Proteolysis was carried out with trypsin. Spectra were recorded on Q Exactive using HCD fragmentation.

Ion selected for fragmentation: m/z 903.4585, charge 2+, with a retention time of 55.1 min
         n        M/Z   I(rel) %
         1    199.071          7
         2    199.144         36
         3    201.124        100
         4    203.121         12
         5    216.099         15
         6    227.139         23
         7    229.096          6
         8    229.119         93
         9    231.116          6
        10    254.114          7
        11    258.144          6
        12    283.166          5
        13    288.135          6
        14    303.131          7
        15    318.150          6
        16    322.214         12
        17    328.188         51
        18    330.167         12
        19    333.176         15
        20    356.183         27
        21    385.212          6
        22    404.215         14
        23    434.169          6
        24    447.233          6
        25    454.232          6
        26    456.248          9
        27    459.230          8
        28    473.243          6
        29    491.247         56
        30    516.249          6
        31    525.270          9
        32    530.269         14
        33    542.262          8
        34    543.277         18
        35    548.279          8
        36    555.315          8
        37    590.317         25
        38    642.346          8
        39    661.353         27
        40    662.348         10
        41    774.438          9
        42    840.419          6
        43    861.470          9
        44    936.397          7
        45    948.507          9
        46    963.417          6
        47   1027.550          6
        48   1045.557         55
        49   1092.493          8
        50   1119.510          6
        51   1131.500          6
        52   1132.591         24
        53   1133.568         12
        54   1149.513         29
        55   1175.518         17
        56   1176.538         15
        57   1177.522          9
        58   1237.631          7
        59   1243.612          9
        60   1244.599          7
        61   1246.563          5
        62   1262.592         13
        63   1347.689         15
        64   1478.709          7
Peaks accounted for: y3 +GEK (333.176), y4 +A (404.215), y5 +S (491.247), y6 +V (590.317), y7 +A (661.353), y8 +L (774.438), y9 +S (861.470), y10 +S (948.507), y11 +P (1045.557), y12 +S (1132.591), y14 +SQ (1347.689), y15 +M (1478.709), b2 +DI (229.119), b3 +V (328.188), b4 +M (459.230), y2-H2O (258.144), y5-H2O (473.243), y11-H2O (1027.550), y13-NH3 (1243.612), a2 (201.124), internal VM-CO (203.121), internal SQ (216.099), internal VM (231.116), internal SQS (303.131), internal VMS (318.150), internal PSSL (385.212), internal MSQS (434.169), internal PSSLA (456.248), internal PSSLAV (555.315)
Likeliest peptide: DIVMSQSPSSLAVSAGEK
Est. probability: 0.99
Molecular formula: C75H128N20O29S | Intensity explained: 62% | Measured neutral mass: 1804.902 Da | Cleavage: one end was not made by the enzyme